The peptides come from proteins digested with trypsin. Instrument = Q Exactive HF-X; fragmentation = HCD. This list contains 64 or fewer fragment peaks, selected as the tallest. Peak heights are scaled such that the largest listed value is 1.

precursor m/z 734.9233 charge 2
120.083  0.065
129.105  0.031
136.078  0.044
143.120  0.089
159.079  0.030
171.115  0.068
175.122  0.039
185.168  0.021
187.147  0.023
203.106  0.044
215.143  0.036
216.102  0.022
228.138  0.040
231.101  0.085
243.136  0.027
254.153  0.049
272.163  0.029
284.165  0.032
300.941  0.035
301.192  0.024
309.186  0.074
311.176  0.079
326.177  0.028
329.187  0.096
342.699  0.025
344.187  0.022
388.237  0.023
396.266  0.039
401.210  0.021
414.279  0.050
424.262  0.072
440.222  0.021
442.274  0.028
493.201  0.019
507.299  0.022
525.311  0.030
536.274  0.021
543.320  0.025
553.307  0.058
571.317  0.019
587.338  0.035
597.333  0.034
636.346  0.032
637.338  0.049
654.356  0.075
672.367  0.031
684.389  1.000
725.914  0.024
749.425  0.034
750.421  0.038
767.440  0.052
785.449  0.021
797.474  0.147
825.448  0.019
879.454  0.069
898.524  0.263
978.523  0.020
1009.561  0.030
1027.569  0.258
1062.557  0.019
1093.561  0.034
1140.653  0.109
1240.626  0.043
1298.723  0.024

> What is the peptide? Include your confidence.
1. GIGTLETLPGAAGGVR (99%)

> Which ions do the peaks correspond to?
y1: 175.12
y4: 388.24
y7: 587.34
y8: 684.39
y8++: 342.70
y9: 797.47
y10: 898.52
y11: 1027.57
y12: 1140.65
y14: 1298.72
b2: 171.12
b3: 228.14
b4: 329.19
b5: 442.27
b6: 571.32
b7: 672.37
b8: 785.45
y11-H2O: 1009.56
b4-H2O: 311.18
b5-H2O: 424.26
b6-H2O: 553.31
b7-H2O: 654.36
b8-H2O: 767.44
a2: 143.12
a4: 301.19
a5: 414.28
a6: 543.32
p-H2O++: 725.91
int GT: 159.08
int TL-CO: 187.15
int TL: 215.14
int LE: 243.14
int IGT-H2O: 254.15
int IGT: 272.16
int TLE-H2O: 326.18
int TLE: 344.19
int GTLE: 401.21
Probably co-isolated: TEFDVELTSAGSSK, 2+, precursor 735.86. Ions: b2 231.10, b4 493.20, y6 536.27, y9 879.45, y10 978.52, y11 1093.56, y12 1240.63